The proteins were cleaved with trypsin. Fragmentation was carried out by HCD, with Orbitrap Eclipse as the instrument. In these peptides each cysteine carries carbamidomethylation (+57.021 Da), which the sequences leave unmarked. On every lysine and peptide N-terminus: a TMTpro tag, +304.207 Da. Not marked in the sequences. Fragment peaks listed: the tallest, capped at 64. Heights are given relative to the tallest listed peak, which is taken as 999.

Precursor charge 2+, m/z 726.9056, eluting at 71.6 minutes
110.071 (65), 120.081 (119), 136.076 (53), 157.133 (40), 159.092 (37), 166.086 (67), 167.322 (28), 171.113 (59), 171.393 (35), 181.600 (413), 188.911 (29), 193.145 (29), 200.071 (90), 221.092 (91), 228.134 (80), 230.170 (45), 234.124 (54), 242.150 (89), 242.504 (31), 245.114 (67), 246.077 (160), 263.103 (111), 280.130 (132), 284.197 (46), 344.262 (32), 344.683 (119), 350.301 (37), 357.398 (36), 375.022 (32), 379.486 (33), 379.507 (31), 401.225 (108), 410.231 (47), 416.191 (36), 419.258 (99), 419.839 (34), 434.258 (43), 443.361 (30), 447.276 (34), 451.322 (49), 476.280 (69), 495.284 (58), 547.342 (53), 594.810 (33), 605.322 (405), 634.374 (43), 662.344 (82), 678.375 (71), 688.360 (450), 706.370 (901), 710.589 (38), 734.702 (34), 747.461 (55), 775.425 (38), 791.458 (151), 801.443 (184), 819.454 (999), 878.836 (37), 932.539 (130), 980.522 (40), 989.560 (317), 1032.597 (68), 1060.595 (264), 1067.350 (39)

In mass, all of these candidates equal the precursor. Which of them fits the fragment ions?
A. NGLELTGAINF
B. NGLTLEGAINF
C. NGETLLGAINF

C, namely NGETLLGAINF.

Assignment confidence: very high
Fragment matches:
166.086  y_1
280.130  y_2
419.258  b_1
476.280  b_2
605.322  b_3
706.370  b_4
819.454  b_5
932.539  b_6
989.560  b_7
1060.595  b_8
263.103  y_2-NH3
688.360  b_4-H2O
801.443  b_5-H2O
678.375  a_4
791.458  a_5
1032.597  a_8
171.113  internal LG
228.134  internal IN
242.150  internal LGA
284.197  internal LLG
120.081  immonium F